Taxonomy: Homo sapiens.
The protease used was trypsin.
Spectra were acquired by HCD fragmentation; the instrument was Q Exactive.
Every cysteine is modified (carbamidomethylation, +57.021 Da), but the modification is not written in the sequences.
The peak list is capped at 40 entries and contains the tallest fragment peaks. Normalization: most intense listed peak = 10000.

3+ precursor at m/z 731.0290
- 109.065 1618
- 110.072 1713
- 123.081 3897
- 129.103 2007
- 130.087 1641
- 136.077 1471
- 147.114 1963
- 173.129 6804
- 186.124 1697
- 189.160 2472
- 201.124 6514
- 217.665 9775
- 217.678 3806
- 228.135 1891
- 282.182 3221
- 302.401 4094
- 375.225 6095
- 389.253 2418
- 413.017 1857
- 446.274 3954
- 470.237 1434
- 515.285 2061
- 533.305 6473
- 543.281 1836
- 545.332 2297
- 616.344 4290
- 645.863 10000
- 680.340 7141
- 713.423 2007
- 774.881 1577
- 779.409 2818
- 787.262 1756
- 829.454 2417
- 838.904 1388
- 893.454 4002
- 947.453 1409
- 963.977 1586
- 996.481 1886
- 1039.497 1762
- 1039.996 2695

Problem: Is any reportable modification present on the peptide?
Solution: Yes: oxidation on M15 and a diglycine remnant of ubiquitin on K18.

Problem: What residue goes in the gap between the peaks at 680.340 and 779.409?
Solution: Gap: 99.069 | Match: valine (V) | Residue mass: 99.068

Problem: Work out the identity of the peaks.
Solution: y_5 = 680.340 | a_2 = 173.129 | b_2 = 201.124 | y_4 = 533.305 | y_5-CH4SO = 616.344 | y_7 = 893.454 | y_3 = 446.274 | b_3-H2O = 282.182 | y_6 = 779.409 | y_18++ isotope = 1039.996 | y_2 = 389.253 | y_7-CH4SO = 829.454 | b_5 = 515.285 | y_1-H2O = 129.103 | y_1 = 147.114 | internal LN = 228.135 | y_18++ = 1039.497 | Imm-H = 110.072 | y_1-NH3 = 130.087 | y_14++ = 838.904

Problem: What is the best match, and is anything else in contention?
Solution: ISVTNEHSESTLNVM[Oxidation]SGK[GG]K (near certain)

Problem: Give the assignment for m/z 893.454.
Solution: Peak at m/z 893.454, assigned y_7: the last 7 residues (NVMSGKK), charge 1+.

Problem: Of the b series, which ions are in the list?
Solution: b2 and b5.

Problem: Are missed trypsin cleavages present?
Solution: No, none.

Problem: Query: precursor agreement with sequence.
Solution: The calculated m/z is 731.0268, so the error is +3.0 ppm.